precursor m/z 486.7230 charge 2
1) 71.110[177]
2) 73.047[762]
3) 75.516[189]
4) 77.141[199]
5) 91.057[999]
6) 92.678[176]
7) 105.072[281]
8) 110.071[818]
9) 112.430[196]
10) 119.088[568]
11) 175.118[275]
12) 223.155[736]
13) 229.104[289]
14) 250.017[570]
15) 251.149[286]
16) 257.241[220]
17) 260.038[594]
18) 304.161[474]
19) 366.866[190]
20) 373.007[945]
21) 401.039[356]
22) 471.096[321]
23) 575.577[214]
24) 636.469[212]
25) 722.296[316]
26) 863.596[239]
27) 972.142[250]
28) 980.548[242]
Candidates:
1. HISESDER, probability 0.90
Molecular formula: C38H61N13O17
Calculated monoisotopic mass: 971.4308 Da
Mass error: +0.6 ppm
Matched intensity: 26%
Backbone bonds with an ion: 3 of 7
Protein: Pericentriolar material 1 protein (Pcm1, Q9R0L6)
Taxon: Mus musculus
Neutral mass: 971.431 Da
Order not fixed by the main ion series: H1-I2, S3-D6
Fragment ions: Imm-H (110.071), a2 (223.155), y2 (304.161), y6 (722.296), b2 (251.149), y1 (175.118)

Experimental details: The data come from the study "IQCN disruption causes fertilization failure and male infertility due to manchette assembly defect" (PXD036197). Sample organism: Mus musculus. Experimental condition: strain: C57BL/6J; material: testis; time: 8 weeks of age; extract: calmodulin immunoprecipitation eluate. Protease used: trypsin. Instrument for these spectra: Q Exactive HF. These are deconvoluted peaks, so an ion of higher charge, the precursor included, can appear at its 1+ m/z.